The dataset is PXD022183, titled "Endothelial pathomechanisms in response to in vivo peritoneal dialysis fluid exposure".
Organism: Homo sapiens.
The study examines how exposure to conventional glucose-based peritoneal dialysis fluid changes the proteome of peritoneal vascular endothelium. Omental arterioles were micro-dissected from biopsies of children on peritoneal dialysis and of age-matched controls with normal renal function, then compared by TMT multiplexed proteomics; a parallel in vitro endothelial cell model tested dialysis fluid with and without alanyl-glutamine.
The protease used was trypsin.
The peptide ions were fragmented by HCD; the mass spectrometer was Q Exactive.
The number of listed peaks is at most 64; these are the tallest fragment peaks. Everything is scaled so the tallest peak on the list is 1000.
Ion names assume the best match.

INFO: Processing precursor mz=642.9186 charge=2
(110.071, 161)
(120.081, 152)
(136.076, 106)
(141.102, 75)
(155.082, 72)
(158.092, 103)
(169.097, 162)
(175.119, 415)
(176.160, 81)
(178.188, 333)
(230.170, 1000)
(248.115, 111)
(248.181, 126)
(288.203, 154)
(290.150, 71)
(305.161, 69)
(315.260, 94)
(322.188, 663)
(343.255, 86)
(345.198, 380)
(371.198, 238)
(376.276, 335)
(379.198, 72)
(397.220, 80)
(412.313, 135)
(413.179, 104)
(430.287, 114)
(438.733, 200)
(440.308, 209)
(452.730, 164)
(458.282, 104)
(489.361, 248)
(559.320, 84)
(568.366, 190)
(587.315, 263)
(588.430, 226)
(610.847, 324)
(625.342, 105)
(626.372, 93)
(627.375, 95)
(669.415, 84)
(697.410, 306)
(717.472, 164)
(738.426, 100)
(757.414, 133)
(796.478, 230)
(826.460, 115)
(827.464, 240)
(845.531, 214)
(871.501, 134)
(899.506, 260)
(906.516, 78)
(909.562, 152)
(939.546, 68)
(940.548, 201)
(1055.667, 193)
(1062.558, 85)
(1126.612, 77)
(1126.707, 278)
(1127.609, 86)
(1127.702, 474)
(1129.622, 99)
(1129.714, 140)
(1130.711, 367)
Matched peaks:
tag ion 230.17
y1 376.28
a2 412.31
b2 440.31
y2 489.36
b3 568.37
y3 588.43
a4 669.42
b4 697.41
y4 717.47
b5 796.48
y5 845.53
b6 909.56
Peptide candidates:
- [TMT6plex]-PIQEVLK[TMT6plex], probability 60%
Measured neutral mass: 1283.823 Da
Likely co-fragmented peptide: [TMT6plex]-DIPAMLPAAR (2+), giving y1 175.12, b2 458.28, b4 626.37, b5 757.41, y8 826.46, y9 939.55